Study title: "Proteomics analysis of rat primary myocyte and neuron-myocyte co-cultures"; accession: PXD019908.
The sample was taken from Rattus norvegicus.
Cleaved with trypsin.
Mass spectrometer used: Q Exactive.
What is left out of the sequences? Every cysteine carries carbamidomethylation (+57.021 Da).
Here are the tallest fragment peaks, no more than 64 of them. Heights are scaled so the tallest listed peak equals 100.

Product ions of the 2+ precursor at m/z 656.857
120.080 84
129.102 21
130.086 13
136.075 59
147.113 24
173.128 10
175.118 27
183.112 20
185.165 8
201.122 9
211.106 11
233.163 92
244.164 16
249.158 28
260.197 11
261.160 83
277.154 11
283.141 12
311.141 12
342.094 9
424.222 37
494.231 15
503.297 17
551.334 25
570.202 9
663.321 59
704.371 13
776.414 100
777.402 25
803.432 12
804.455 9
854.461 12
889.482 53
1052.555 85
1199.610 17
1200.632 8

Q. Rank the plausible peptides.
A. IFYILCSLQR
Confidence: 0.99

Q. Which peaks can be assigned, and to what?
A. 120.080 (immonium F); 136.075 (immonium Y); 173.128 (SL-CO internal); 175.118 (y1+); 183.112 (SL-H2O internal); 201.122 (SL internal); 233.163 (a2+); 249.158 (YI-CO internal); 261.160 (b2+); 277.154 (YI internal); 424.222 (b3+); 503.297 (y4+); 663.321 (y5+); 776.414 (y6+); 889.482 (y7+); 1052.555 (y8+); 1199.610 (y9+)

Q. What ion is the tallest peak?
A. mz=776.414; ion=y6+; description=the last 6 residues (LCSLQR), charge 1+

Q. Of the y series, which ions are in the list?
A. y1, y4, y5, y6, y7, y8 and y9.

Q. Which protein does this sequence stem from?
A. F-box only protein 6 (Fbxo6, Q923V4), residues 68 to 77.